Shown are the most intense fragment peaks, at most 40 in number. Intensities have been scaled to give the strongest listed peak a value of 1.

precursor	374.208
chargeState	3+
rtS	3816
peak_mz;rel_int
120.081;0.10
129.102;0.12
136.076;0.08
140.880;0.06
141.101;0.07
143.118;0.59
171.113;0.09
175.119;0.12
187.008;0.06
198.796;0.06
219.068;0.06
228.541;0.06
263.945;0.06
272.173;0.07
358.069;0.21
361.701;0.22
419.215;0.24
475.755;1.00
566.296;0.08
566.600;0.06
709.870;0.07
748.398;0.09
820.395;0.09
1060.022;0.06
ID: GLIDRDLYR (confidence 99%)
Modified residues: none | Elemental formula: C49H81N15O15 | Share of listed intensity explained: 68% | Backbone bonds with an ion: 5 of 8 | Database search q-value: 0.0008 | Species: Mus musculus | Measured neutral mass: 1119.602 Da
Labelled peaks:
y1 175.119
y4 566.296
y5++ 361.701
y6++ 419.215
y7++ 475.755
b2 171.113
y6-NH3 820.395
a2 143.118
immonium Y 136.076

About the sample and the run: Source species: Mus musculus. Digest: trypsin. The peptide ions were fragmented by HCD; the mass spectrometer was Orbitrap Exploris 480.